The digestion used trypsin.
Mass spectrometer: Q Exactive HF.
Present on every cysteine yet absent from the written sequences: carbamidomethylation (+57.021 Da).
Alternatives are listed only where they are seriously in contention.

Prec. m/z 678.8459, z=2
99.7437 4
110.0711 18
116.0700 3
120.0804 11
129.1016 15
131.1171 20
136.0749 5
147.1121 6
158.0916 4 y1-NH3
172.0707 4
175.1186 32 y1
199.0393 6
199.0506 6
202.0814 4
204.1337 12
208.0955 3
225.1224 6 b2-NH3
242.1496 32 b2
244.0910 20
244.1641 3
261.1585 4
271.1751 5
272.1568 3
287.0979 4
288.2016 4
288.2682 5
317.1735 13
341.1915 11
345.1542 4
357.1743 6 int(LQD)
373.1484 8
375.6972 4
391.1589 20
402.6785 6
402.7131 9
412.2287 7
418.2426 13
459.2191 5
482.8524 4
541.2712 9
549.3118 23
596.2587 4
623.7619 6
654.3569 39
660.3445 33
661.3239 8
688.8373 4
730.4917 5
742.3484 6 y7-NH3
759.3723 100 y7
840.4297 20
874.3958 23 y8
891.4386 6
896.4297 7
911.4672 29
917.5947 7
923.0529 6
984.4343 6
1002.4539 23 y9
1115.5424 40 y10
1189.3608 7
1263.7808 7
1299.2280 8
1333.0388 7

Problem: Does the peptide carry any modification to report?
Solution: Nope.

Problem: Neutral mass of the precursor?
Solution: It comes to 1355.677 Da, via (m/z − 1.00728) × 2.

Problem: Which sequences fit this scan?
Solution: LQLQDPNSAQSR
Match confidence: high, 99%
Another precursor seems to contribute: ASNGDAWLEAHGK (2+), giving 147.1121 = y1; 204.1337 = y2; 341.1915 = y3; 412.2287 = y4; 541.2712 = y5; 654.3569 = y6; 840.4297 = y7; 911.4672 = y8